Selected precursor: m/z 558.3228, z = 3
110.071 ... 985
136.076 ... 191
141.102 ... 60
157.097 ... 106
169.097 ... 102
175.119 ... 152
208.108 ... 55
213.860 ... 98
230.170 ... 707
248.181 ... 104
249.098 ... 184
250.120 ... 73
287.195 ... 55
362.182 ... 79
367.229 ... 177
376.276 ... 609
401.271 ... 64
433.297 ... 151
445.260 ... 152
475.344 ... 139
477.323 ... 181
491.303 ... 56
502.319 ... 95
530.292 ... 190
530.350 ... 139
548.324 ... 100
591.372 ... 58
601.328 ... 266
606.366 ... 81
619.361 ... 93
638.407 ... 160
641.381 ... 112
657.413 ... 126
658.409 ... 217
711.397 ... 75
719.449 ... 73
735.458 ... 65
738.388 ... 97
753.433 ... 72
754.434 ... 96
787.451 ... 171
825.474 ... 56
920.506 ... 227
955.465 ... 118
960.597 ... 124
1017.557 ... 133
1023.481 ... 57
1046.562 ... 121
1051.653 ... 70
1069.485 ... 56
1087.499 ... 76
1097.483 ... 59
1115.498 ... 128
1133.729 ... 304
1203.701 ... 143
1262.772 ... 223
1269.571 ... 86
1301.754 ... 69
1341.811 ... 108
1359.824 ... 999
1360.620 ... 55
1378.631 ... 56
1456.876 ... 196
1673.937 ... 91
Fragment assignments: {"376.276": "y1", "477.323": "y2", "606.366": "y3", "719.449": "y4", "1133.729": "y6", "1262.772": "y7", "1359.824": "y8", "1456.876": "y9", "1341.811": "y8-H2O", "641.381": "int PEGK(tmt)", "657.413": "int EGK(tmt)L", "230.170": "tag ion"}
Sequence: (ac)-SSPPEGK(tmt)LETK(tmt)
Reliability: secure
Calculated mass: 1671.9449 Da; Precursor mass error: +1.0 ppm; Organism: Homo sapiens; Precursor neutral mass: 1671.947 Da; Order taken from the database: S1-S2, G6-K7

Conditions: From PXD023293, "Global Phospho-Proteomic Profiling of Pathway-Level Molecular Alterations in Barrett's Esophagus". The sample originates from Homo sapiens. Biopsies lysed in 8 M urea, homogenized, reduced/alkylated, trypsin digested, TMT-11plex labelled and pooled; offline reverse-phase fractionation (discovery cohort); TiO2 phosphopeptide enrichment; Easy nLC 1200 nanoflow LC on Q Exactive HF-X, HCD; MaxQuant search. Experimental condition: material: esophageal biopsy; multiplexed: Barrett's esophagus, paired adjacent normal and non-Barrett's control biopsies. Proteins were cut into peptides with trypsin. Mass spectrometer: Q Exactive HF-X. Note that fragments of known charge are reported as if singly charged.